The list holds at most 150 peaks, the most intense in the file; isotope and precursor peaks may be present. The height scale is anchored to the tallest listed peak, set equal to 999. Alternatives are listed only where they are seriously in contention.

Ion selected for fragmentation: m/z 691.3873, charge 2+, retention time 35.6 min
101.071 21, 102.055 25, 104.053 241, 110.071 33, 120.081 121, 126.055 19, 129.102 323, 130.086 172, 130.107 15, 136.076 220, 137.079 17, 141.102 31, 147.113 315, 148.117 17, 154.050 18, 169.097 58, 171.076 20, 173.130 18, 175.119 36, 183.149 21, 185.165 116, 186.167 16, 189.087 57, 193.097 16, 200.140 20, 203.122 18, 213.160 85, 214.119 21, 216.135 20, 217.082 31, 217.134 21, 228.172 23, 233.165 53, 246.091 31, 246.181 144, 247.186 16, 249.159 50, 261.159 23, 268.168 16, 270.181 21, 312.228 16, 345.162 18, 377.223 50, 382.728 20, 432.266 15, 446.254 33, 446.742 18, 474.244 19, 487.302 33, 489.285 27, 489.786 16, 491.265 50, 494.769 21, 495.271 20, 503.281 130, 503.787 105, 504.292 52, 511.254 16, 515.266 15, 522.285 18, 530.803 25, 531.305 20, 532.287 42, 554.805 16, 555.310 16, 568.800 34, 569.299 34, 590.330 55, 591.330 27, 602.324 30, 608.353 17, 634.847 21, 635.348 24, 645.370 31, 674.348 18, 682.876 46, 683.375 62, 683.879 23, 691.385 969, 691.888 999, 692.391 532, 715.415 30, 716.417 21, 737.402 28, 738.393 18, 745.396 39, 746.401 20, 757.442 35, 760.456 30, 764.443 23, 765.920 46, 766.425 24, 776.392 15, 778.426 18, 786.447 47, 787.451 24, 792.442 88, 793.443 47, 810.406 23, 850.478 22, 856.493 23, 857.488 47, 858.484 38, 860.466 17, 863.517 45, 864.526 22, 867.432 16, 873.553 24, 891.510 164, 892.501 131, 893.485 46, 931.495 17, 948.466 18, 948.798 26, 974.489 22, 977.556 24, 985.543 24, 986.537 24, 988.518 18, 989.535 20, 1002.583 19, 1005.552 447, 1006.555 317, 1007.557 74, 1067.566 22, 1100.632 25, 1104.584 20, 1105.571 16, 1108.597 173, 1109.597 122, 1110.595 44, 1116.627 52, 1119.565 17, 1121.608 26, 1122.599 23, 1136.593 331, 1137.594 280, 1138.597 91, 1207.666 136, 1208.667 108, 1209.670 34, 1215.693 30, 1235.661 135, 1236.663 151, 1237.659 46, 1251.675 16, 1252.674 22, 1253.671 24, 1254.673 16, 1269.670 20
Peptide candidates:
- IFDRLFVNMVK | 0.99
PTMs: none
Molecular formula: C65H104N16O15S
Calculated mass: 1380.7588 Da
Precursor error: +0.9 ppm
Intensity explained: 76%
Residues the ladder does not order: D3-R4
Fragment assignments: 104.053: M immonium; 120.081: F immonium; 129.102: y1-H2O; 130.086: y1-NH3; 130.107: y1-H2O M+1; 147.113: y1; 148.117: y1 M+1; 214.119: internal VN; 228.172: y2-H2O; 233.165: a2; 246.091: internal NM; 246.181: y2; 247.186: y2 M+1; 261.159: b2; 345.162: internal VNM; 377.223: y3; 446.254: b7 2+; 491.265: y4; 494.769: b8-NH3 2+; 495.271: b8-NH3 2+ M+1; 503.281: b8 2+; 503.787: b8 2+ M+1; 504.292: a4; 515.266: b4-NH3; 532.287: b4; 568.800: b9 2+; 569.299: b9 2+ M+1; 590.330: y5; 591.330: y5 M+1; 634.847: y10 2+; 635.348: y10 2+ M+1; 645.370: b5; 682.876: precursor-NH3 2+; 683.375: precursor-NH3 2+ M+1; 683.879: precursor-NH3 2+ M+2; 691.385: precursor 2+; 691.888: precursor 2+ M+1; 692.391: precursor 2+ M+2; 737.402: y6; 764.443: a6; 792.442: b6; 793.443: b6 M+1; 850.478: y7; 863.517: a7; 864.526: a7 M+1; 891.510: b7; 977.556: a8; 988.518: b8-NH3; 1005.552: b8; 1006.555: b8 M+1; 1007.557: b8 M+2; 1104.584: y9-NH3; 1108.597: a9; 1109.597: a9 M+1; 1110.595: a9 M+2; 1119.565: b9-NH3; 1121.608: y9; 1136.593: b9; 1137.594: b9 M+1; 1138.597: b9 M+2; 1207.666: a10; 1208.667: a10 M+1; 1209.670: a10 M+2; 1235.661: b10; 1236.663: b10 M+1; 1237.659: b10 M+2

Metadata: This one is from Akkermansia muciniphila ATCC BAA-835. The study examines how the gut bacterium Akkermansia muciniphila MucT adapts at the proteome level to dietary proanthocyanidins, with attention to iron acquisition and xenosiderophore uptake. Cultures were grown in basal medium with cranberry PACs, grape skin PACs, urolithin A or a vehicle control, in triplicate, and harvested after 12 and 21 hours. Sample details: strain: MucT (ATCC BAA-835); material: cells; medium: basal medium; treatment: vehicle control; time: 21 h. The peptides result from digestion with trypsin. Which instrument and fragmentation? Orbitrap Exploris 480 and HCD.